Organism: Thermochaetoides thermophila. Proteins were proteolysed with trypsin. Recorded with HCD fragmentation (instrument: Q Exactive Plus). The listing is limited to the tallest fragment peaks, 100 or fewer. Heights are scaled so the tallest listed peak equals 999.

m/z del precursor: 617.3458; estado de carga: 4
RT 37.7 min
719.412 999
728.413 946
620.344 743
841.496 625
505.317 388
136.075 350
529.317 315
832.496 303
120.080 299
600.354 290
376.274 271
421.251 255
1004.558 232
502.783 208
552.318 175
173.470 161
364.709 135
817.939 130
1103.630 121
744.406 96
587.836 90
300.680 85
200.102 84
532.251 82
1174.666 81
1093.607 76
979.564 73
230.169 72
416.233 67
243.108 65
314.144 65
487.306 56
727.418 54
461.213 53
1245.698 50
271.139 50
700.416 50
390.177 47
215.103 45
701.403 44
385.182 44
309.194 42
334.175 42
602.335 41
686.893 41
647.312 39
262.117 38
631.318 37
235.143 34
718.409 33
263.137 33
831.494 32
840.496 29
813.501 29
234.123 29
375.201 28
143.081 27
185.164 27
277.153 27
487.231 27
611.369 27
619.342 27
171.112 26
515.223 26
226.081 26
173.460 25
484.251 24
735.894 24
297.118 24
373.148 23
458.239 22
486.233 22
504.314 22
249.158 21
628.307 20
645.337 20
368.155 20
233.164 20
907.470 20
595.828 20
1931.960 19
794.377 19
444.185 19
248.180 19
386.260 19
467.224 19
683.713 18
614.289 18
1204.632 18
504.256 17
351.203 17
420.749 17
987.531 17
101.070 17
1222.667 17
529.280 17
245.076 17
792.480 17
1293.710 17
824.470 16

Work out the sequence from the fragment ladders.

With m/z 617.3458 and charge 4+, the precursor has a neutral mass of 2465.354 Da.

y ladder as read from the C-terminus, with water plus a proton (19.018) as the base:
y1 376.274: +357.256 = K(+229.16)
y2 505.317: +129.043 = E
y3 620.344: +115.027 = D
y4 719.412: +99.068 = V
y5 832.496: +113.084 = L/I
y6 979.564: +147.068 = F
y7 1093.607: +114.043 = N
From the end of the y ladder to the whole peptide (MH+): 1372.75 = an unresolved gap

We read the b series from the N-terminus, starting from a proton (1.007):
b 416.233: +415.226 = possibly W, or A + D, or E + G, after taking off the terminal +229.16 (order not shown)
b 529.317: +113.084 = L/I
b 600.354: +71.037 = A
b 728.413: +128.059 = Q
b 841.496: +113.083 = L/I
b 1004.558: +163.062 = Y
b 1103.630: +99.072 = V
b 1174.666: +71.036 = A
b 1245.698: +71.032 = A

Given the precursor mass, the b ion at 1245.698 and the y ion at 1093.607 break bonds that are 128.06 apart: Q

These steps get as far as [415.226]LAQLYVAAQNFLVDEK(tmt), leaving the gaps open. Read L as L or I.

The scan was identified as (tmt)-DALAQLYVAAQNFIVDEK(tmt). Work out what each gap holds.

Gap 415.226 -> (tmt)-DA (415.227)
The whole peptide comes to 2465.357 Da, against 2465.354 measured.

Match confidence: 99%
Ion assignments: 719.412 y4 | 728.413 b5 | 620.344 y3 | 841.496 b6 | 505.317 y2 | 136.075 Imm-Y | 529.317 b3 | 832.496 y5 | 120.080 Imm-F | 600.354 b4 | 376.274 y1 | 1004.558 b7 | 1103.630 b8 | 200.102 AQ internal | 1174.666 b9 | 1093.607 y7 | 979.564 y6 | 230.169 cleaved tag | 416.233 b2 | 243.108 QN internal | 314.144 AQN internal | 487.306 y2-H2O | 461.213 AQNF internal | 1245.698 b10 | 271.139 AAQ internal | 700.416 a5 | 390.177 QNF internal | 215.103 VD internal | 701.403 y4-H2O | 385.182 AAQN internal | 334.175 YVA internal | 602.335 y3-H2O | 262.117 NF internal | 235.143 YV-CO internal | 263.137 YV internal | 813.501 a6 | 234.123 NF-CO internal | 375.201 NFI internal | 143.081 AA internal | 277.153 LY internal | 171.112 VA internal | 249.158 LY-CO internal | 1204.632 y8-NH3 | 351.203 y4-H2O 2+ | 987.531 b7-NH3 | 101.070 Imm-Q | 245.076 DE internal | 824.470 b6-NH3